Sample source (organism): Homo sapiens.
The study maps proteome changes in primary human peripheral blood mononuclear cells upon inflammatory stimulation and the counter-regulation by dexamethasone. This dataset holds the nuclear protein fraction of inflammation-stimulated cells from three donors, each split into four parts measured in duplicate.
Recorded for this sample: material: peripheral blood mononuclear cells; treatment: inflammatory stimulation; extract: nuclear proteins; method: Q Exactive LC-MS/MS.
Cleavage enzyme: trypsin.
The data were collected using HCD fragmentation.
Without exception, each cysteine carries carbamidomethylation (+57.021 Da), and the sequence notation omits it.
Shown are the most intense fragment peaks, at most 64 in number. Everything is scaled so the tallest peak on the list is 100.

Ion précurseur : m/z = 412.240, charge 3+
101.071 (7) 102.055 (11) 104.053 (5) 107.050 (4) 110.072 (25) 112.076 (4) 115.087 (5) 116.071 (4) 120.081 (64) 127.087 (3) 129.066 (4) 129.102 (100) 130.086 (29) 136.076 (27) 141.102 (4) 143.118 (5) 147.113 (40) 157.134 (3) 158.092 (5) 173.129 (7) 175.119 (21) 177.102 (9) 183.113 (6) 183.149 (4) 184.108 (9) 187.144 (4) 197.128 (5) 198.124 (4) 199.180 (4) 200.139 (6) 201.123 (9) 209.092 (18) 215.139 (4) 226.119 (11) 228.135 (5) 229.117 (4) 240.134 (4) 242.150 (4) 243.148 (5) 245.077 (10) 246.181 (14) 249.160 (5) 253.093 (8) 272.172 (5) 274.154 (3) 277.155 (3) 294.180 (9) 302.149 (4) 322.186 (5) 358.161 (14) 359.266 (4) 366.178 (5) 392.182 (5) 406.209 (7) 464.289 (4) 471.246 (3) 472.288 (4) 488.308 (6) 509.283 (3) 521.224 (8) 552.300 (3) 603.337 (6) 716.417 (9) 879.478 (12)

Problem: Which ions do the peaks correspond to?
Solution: y1-H2O at 129.102, y1 at 147.113, y1-NH3 at 130.086, immonium Y at 136.076, y2 at 246.181, internal-LDE at 358.161, y7 at 879.478, immonium E at 102.055, y6 at 716.417, internal-YLDE at 521.224, internal-NKY at 406.209, a2 at 200.139, y4 at 488.308, y5 at 603.337, b2 at 228.135, internal-YLD at 392.182, y3 at 359.266, internal-LDEI at 471.246

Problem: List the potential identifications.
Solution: INKYLDEIVK (secure)

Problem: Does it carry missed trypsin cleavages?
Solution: n = 1; after K3.

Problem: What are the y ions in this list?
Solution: y1, y2, y3, y4, y5, y6 and y7.